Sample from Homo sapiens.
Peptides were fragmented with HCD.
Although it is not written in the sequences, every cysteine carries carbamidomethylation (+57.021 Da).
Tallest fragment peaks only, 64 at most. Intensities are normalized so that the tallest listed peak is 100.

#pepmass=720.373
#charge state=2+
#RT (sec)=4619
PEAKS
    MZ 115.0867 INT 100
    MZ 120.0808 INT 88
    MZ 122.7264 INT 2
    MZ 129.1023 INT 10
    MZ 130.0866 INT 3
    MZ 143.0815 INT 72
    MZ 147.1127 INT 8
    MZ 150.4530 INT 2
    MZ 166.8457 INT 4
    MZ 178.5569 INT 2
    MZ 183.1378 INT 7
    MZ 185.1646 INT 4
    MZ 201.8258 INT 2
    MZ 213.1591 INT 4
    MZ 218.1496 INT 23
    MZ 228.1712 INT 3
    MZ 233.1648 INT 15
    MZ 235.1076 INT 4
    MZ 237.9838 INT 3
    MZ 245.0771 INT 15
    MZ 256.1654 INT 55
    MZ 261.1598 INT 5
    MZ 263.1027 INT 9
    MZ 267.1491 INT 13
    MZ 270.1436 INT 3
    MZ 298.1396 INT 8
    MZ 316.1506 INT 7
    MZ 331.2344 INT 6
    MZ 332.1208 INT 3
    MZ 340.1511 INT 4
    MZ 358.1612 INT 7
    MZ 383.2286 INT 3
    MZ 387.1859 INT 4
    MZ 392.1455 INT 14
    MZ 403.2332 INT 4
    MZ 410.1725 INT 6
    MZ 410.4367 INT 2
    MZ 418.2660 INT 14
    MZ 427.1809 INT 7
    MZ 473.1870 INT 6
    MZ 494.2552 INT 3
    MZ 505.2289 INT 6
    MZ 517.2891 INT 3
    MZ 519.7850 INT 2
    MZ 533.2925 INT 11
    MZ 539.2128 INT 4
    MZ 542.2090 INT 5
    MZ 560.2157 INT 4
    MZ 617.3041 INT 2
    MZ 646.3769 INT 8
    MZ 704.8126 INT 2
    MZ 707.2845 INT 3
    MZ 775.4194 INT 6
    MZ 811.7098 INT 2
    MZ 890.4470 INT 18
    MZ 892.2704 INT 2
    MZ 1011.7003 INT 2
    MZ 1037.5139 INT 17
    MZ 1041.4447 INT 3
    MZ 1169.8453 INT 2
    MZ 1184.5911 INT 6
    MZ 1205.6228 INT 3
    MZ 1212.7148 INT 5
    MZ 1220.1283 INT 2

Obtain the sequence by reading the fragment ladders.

The neutral mass calculated from the precursor m/z 720.373 and charge 2+ is 1438.731 Da.

Take water plus a proton (19.018) as the start and read the y series from the C-terminus:
y1 147.1127: +128.0949 = K
y2 218.1496: +71.0369 = A
y3 331.2344: +113.0848 = L/I
y4 418.2660: +87.0316 = S
y5 533.2925: +115.0265 = D
y6 646.3769: +113.0844 = L/I
y7 775.4194: +129.0425 = E
y8 890.4470: +115.0276 = D
y9 1037.5139: +147.0669 = F
y10 1184.5911: +147.0772 = F
Between the last y ion and the whole peptide (MH+): 255.15 = a gap, left open

With a proton (1.007) as the starting point, the b ladder from the N-terminus reads:
b ion 143.0815: +142.0742 = perhaps A + A
b ion 256.1654: +113.0839 = L/I
b ion 403.2332: +147.0678 = F

Putting the steps together: [142.0742 Da]LFFDELDSLAK. This is not a full sequence. Any L could be I.

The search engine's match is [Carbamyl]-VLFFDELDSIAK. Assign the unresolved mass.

142.0742: [Carbamyl]-V, 142.074 by calculation
The peptide's calculated mass is 1438.734 Da.

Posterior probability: 0.99
Matched peaks: 115.0867 a1, 120.0808 immonium F, 129.1023 y1-H2O, 130.0866 y1-NH3, 143.0815 b1, 147.1127 y1, 218.1496 y2, 228.1712 a2, 233.1648 internal-LF-CO, 235.1076 internal-FD-CO, 245.0771 internal-DE, 256.1654 b2, 261.1598 internal-LF, 263.1027 internal-FD, 298.1396 internal-LDS-H2O, 316.1506 internal-LDS, 331.2344 y3, 340.1511 internal-DEL-H2O, 358.1612 internal-DEL, 387.1859 internal-DSIA, 392.1455 internal-FDE, 403.2332 b3, 410.1725 internal-FFD, 418.2660 y4, 473.1870 internal-DELD, 505.2289 internal-FDEL, 533.2925 y5, 539.2128 internal-FFDE, 646.3769 y6, 775.4194 y7, 890.4470 y8, 1037.5139 y9, 1184.5911 y10